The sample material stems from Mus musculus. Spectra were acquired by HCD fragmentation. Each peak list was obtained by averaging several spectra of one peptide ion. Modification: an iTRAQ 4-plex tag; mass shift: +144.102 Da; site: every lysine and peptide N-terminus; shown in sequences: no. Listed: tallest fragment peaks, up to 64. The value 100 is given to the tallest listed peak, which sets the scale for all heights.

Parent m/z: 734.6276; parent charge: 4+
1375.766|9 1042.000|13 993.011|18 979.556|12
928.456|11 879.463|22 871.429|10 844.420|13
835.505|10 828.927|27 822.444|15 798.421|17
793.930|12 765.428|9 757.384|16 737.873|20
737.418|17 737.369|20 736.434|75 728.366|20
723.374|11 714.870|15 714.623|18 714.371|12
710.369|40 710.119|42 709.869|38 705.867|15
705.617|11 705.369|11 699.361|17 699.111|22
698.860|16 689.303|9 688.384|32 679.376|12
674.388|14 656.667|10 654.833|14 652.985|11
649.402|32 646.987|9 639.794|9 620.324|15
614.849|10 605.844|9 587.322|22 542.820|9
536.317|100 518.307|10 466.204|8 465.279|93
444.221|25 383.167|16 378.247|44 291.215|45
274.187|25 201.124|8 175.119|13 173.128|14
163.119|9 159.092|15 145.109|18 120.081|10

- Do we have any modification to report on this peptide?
  The answer is yes: phosphorylation on S3.

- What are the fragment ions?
  291.215	y1 +K
378.247	y2 +S
465.279	y3 +S
536.317	y4 +A
649.402	y5 +L
736.434	y6 +S
835.505	y7 +V
979.556	y9 +GS
620.324	b8++
737.369	b10++ +SF
871.429	b14++
928.456	b15++ +N
652.985	b16+++ +T
274.187	y1-NH3
518.307	y4-H2O
723.374	y15-NH3++
822.444	b4-NH3
542.820	b7-H3PO4++
614.849	b9-H3PO4++
1375.766	b10-H3PO4
688.384	b10-H3PO4++
728.366	b10-H2O++
765.428	b12-H3PO4++
793.930	b13-H3PO4++
879.463	b15-H3PO4++
1042.000	b18-H2O++
173.128	int. SL-CO
201.124	int. SL
383.167	int. PGGGN
120.081	imm. F
145.109	cleaved tag
737.873	b10++ 13C

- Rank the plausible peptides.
  1. KVS(ph)RVEDGSFPGGGNTGSVSLASSK (very strong)

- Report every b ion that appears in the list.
  b8, b10, b14, b15 and b16.